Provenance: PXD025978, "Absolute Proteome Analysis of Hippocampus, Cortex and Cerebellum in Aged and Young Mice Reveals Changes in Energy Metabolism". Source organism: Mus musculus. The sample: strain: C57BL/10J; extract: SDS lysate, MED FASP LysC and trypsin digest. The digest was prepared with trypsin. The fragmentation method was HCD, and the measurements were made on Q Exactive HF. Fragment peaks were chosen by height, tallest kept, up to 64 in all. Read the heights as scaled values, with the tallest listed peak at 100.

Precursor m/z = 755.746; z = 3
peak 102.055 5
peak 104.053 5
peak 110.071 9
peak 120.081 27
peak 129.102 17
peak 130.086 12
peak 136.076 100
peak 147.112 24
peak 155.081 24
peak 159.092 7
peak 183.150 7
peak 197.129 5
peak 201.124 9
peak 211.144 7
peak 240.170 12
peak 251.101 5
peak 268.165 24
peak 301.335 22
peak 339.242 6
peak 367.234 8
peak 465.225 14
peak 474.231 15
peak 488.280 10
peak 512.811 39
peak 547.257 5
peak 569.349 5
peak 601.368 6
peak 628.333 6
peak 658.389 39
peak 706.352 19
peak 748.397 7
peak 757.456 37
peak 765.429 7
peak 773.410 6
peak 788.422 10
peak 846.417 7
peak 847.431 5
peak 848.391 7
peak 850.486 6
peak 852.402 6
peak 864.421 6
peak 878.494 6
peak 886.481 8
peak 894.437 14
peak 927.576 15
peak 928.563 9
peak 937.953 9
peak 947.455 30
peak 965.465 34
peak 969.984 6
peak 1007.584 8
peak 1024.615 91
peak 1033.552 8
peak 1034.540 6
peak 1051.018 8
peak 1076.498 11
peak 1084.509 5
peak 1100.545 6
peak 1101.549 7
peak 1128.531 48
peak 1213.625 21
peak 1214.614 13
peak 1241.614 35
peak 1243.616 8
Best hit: LSRAYDGTTYLPGIVGLNNIK (very strong, 99%)
Modified residues: none
Elemental formula: C102H165N27O31
Monoisotopic mass: 2264.2165 Da
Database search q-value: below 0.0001
Peak identities: y1-18 (129.102); y1-17 (130.086); imm. Y (136.076); y1 (147.112); PG internal (155.081); LP-28 internal (183.150); b2 (201.124); LP internal (211.144); LPG internal (268.165); PGIV internal (367.234); b9-18^2 (474.231); y4 (488.280); y10^2 (512.811); y11^2 (569.349); y5 (601.368); y6 (658.389); b6 (706.352); y7 (757.456); b8-18 (846.417); b8 (864.421); b9-18 (947.455); b9 (965.465); y10-17 (1007.584); y10 (1024.615); b10 (1128.531); a11 (1213.625); b11 (1241.614)